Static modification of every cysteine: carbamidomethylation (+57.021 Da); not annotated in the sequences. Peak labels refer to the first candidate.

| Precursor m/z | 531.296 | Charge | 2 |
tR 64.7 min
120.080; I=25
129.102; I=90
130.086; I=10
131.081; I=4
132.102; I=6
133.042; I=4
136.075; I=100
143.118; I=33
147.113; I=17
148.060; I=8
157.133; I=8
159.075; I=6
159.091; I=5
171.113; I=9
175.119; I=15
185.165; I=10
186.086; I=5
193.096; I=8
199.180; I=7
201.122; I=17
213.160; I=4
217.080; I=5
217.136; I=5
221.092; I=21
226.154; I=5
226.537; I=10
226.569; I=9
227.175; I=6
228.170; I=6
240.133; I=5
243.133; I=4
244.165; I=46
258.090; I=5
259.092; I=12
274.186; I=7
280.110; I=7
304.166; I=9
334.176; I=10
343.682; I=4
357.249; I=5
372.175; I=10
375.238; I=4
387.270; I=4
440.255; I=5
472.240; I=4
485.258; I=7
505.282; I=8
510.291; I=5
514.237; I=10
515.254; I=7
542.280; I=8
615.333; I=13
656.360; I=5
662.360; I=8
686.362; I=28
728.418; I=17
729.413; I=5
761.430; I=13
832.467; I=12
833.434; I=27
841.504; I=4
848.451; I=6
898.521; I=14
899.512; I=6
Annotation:
y1-H2O+	129.102
y1-NH3+	130.086
imm Y	136.075
y1+	147.113
a2+	193.096
b2+	221.092
y2-H2O+	226.154
y2+	244.165
b3+	334.176
y3+	357.249
int(IEE)	372.175
int(LIEE)	485.258
y5+	615.333
y6+	728.418
y7+	841.504
y8+	898.521
Match: YGLIEEIPK, 0.99
Modifications: none
Molecular formula: C50H80N10O15
Monoisotopic mass: 1060.5805 Da
Share of listed intensity explained: 47%
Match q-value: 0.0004
Protein's organism: Fervidobacterium pennivorans
Observed mass: 1060.577 Da
Stretches of unproven order: none

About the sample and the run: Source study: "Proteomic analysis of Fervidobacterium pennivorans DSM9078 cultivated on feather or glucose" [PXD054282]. Source species: Fervidobacterium pennivorans DSM 9078. Recorded for this sample: strain: DSM 9078; genome: CP003260. The proteins had been digested by trypsin. Spectra from Orbitrap Exploris 480.